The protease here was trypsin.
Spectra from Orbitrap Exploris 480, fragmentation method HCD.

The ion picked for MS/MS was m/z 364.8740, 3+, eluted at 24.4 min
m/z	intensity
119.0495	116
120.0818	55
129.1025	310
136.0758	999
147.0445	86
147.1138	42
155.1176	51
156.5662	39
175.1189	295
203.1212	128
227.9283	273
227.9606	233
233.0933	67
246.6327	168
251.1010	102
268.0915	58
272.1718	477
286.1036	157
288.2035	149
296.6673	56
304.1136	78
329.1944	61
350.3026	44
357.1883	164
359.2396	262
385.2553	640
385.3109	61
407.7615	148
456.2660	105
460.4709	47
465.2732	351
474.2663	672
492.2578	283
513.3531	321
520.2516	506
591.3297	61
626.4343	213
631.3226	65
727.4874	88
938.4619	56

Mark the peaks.
175.1189 y(1), 288.2035 y(2), 385.2553 y(3), 513.3531 y(4), 626.4343 y(5), 727.4874 y(6), 407.7615 y(7)++, 465.2732 y(8)++, 456.2660 y(8)-H2O++, 251.1010 a(2), 286.1036 int(DST-H2O), 304.1136 int(DST), 136.0758 imm Y

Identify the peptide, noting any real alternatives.
1. YDSTLKPLR (0.99)

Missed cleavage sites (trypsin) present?
Count: 0.

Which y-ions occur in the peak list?
y1, y2, y3, y4, y5, y6, y7 and y8.

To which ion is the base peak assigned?
For m/z 136.0758, the assignment is imm Y: the immonium ion of tyrosine.

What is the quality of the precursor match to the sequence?
The calculated m/z comes out at 364.8731, for an error of +2.4 ppm.